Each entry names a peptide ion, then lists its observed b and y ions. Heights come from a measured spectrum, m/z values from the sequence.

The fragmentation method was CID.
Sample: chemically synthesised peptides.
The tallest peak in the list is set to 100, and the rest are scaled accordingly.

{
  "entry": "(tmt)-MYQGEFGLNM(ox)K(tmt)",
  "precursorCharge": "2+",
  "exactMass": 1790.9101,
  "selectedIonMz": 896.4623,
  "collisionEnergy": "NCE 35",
  "ions": [[376.276, 33, "y1+"], [524.274, 33, "b2+"], [652.333, 67, "b3+"], [838.397, 100, "b5+"], [954.528, 33, "y6+"], [985.465, 33, "b6+"], [1140.592, 33, "y8+"], [1269.614, 33, "b9+"]]
}

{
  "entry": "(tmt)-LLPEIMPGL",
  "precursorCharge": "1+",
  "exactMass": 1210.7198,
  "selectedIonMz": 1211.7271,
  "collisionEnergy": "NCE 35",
  "ions": [[343.254, 2, "b1+"], [456.338, 17, "b2+"], [682.434, 22, "b4+"], [756.396, 7, "y7+"], [795.518, 45, "b5+"], [869.480, 4, "y8+"], [926.558, 100, "b6+"], [1023.611, 3, "b7+"], [1080.632, 9, "b8+"]]
}

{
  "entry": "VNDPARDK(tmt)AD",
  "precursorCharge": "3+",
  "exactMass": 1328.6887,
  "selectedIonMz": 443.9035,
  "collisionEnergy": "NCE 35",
  "ions": [[134.045, 2, "y1+"], [205.082, 4, "y2+"], [214.119, 12, "b2+"], [327.172, 2, "b6++"], [329.146, 16, "b3+"], [384.685, 1, "b7++"], [417.238, 5, "y5++"], [426.198, 12, "b4+"], [452.756, 5, "y6++"], [497.235, 3, "b5+"], [501.283, 73, "y7++"], [558.796, 100, "y8++"], [563.314, 9, "b8++"], [598.833, 13, "b9++"], [615.817, 48, "y9++"], [677.367, 1, "y4+"]]
}

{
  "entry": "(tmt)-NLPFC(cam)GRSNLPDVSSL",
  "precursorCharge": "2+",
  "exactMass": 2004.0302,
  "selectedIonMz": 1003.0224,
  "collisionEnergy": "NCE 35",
  "ions": [[344.213, 7, "b1+"], [457.297, 12, "b2+"], [554.350, 1, "b3+"], [617.314, 7, "y6+"], [638.327, 5, "b9++"], [694.869, 10, "b10++"], [701.418, 5, "b4+"], [730.398, 4, "y7+"], [743.395, 5, "b11++"], [774.877, 2, "y14++"], [800.909, 100, "b12++"], [831.419, 4, "y15++"], [844.441, 6, "y8+"], [850.443, 12, "b13++"], [861.449, 8, "b5+"], [893.959, 15, "b14++"], [918.471, 3, "b6+"], [931.473, 3, "y9+"], [937.475, 18, "b15++"], [1074.572, 2, "b7+"], [1087.574, 3, "y10+"], [1144.596, 7, "y11+"], [1161.604, 1, "b8+"], [1275.647, 3, "b9+"], [1304.626, 2, "y12+"], [1388.731, 12, "b10+"], [1451.695, 1, "y13+"], [1548.748, 27, "y14+"], [1661.832, 5, "y15+"], [1699.879, 1, "b13+"]]
}